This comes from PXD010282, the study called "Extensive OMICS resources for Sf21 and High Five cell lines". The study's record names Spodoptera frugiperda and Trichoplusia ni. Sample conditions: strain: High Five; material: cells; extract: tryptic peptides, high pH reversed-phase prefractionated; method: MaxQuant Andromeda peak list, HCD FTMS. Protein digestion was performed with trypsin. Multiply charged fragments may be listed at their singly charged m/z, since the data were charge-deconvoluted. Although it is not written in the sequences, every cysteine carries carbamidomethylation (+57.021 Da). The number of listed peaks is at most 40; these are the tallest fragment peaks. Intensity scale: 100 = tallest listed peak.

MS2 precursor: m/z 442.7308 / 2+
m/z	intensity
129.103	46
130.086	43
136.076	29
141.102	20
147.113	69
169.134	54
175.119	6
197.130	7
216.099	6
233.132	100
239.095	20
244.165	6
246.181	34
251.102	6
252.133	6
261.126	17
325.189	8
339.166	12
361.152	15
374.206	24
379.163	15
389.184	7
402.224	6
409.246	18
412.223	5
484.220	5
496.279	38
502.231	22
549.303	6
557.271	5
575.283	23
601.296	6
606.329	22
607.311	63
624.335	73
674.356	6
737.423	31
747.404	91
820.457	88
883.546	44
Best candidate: M[Oxidation]IQSYVK, 0.99
Mods: oxidation on M1
Formula: C39H65N9O12S
Theoretical neutral mass: 883.4473 Da
Precursor mass error: -0.3 ppm
Explained intensity: 61%
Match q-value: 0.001
Peak annotations: 147.113 (y1) | 246.181 (y2) | 409.246 (y3) | 496.279 (y4) | 624.335 (y5) | 737.423 (y6) | 261.126 (b2) | 389.184 (b3) | 129.103 (y1-H2O) | 130.086 (y1-NH3) | 606.329 (y5-H2O) | 607.311 (y5-NH3) | 197.130 (b2-CH4SO) | 325.189 (b3-CH4SO) | 575.283 (b5-CH4SO) | 674.356 (b6-CH4SO) | 233.132 (a2) | 216.099 (internal-QS) | 251.102 (internal-SY) | 361.152 (internal-QSY-H2O) | 379.163 (internal-QSY) | 136.076 (immonium Y)